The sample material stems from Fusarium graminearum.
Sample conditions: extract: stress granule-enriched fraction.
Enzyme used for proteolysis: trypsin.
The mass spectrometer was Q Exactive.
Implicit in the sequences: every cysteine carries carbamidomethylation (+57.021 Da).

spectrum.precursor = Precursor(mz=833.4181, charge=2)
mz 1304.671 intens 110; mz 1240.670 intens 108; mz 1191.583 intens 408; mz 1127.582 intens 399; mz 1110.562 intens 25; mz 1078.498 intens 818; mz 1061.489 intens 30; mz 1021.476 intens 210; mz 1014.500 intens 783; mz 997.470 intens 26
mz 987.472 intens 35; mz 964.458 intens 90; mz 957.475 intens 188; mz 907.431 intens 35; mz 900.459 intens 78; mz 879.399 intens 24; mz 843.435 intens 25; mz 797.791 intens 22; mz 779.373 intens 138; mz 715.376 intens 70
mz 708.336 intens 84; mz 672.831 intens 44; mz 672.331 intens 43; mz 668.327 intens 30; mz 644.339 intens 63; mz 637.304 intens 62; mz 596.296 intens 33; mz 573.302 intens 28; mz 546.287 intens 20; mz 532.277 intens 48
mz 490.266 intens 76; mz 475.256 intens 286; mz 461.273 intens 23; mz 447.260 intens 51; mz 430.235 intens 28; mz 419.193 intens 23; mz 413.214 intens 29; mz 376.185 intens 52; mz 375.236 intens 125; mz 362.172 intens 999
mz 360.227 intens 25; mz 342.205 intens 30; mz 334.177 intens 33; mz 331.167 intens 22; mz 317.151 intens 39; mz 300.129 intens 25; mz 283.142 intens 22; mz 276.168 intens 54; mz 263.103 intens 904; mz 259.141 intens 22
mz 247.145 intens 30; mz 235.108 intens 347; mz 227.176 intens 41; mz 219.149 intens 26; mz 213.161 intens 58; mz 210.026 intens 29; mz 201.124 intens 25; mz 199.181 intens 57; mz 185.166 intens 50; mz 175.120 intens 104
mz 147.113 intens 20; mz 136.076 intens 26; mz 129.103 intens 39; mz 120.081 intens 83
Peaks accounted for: 362.172 is b3, 263.103 is b2, 1078.498 is y11, 1014.500 is y11-CH4SO, 1191.583 is y12, 1127.582 is y12-CH4SO, 235.108 is a2, 475.256 is b4, 1021.476 is y10, 957.475 is y10-CH4SO, 779.373 is y7, 375.236 is y3, 1304.671 is y13, 1240.670 is y13-CH4SO, 175.120 is y1, 964.458 is y9, 708.336 is y6, 120.081 is Imm-F, 900.459 is y9-CH4SO, 490.266 is y4, 715.376 is y7-CH4SO, 644.339 is y6-CH4SO, 637.304 is y5, 213.161 is int. VI, 199.181 is int. IL-CO, 276.168 is y2, 447.260 is a4, 185.166 is int. VI-CO, 227.176 is int. IL, 907.431 is y8, 334.177 is a3, 596.296 is y12²⁺, 247.145 is int. FV, 573.302 is y5-CH4SO, 219.149 is int. FV-CO, 360.227 is int. FVI, 300.129 is int. GGGQ, 843.435 is y8-CH4SO, 201.124 is int. VT, 259.141 is y2-NH3
Candidate sequences:
- DFVILGGGQAAM[Oxidation]DVTR	very strong
Modifications: oxidation on M12 | Calculated monoisotopic mass: 1664.8192 Da | Share of listed intensity explained: 91% | Bonds covered: 14 of 15 | Source protein: Eukaryotic translation initiation factor 3 subunit I (TIF34, A0A2H3FFC3) | Residues: 245-260 | Measured neutral mass: 1664.822 Da | Order not fixed by the main ion series: D1-F2